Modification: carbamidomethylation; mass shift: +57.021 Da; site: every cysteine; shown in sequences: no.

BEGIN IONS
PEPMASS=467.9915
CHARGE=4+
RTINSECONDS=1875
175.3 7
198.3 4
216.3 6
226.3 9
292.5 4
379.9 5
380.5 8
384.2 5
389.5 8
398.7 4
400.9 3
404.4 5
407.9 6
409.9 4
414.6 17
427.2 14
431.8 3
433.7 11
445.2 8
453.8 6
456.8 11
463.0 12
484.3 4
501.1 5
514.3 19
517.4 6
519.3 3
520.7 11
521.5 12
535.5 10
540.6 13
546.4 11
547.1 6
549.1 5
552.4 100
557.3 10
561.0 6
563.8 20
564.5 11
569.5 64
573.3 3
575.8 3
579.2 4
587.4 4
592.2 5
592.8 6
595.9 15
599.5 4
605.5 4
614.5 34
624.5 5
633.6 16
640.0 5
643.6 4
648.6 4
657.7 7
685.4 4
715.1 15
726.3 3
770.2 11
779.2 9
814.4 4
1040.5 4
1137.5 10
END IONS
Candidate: SKPQYKPPEEKMNHR, 99%
Monoisotopic mass: 1867.9363 Da; Precursor mass error: +0.3 ppm; Intensity explained: 39%; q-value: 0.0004; Measured neutral mass: 1867.937 Da; Order not shown by the fragments: S1-K2, P8-E9, M12-H14
Fragment matches: y1 at 175.3; y8^2+ at 520.7; y13^3+ at 552.4; y4 at 557.3; y9^2+ at 569.5; b10^2+ at 592.8; y10^2+ at 633.6; y5 at 685.4; y11^2+ at 715.1; y12^2+ at 779.2; y6 at 814.4; y8 at 1040.5; y9 at 1137.5

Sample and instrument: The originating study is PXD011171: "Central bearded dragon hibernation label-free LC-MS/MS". The origin of the sample is Pogona vitticeps. The sample was digested using trypsin. Acquired on Orbitrap Fusion Lumos. Expect fragment mass errors of up to 0.5 m/z.